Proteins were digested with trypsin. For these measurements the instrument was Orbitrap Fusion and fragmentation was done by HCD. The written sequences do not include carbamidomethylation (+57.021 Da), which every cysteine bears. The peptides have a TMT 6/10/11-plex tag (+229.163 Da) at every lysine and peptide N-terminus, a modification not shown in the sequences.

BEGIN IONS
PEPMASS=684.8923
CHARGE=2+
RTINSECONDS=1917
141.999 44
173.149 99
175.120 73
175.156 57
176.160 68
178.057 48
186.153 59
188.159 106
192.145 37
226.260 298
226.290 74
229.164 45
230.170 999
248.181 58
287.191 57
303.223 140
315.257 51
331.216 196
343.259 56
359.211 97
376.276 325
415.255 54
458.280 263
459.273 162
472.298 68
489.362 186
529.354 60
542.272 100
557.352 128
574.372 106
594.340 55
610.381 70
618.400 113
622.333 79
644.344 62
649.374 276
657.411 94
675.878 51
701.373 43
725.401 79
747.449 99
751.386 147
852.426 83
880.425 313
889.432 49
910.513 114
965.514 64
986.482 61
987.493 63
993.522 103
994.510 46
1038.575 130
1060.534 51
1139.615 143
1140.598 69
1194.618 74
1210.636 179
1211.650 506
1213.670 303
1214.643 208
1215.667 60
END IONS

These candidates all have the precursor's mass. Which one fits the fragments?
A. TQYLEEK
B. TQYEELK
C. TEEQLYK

(B)

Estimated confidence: 0.99
Fragment matches: 230.170 = cleaved tag, 303.223 = a1, 331.216 = b1, 376.276 = y1, 459.273 = b2, 489.362 = y2, 594.340 = a3, 618.400 = y3, 622.333 = b3, 675.878 = parent-H2O++, 747.449 = y4, 751.386 = b4, 852.426 = a5, 880.425 = b5, 910.513 = y5, 965.514 = a6, 993.522 = b6, 1038.575 = y6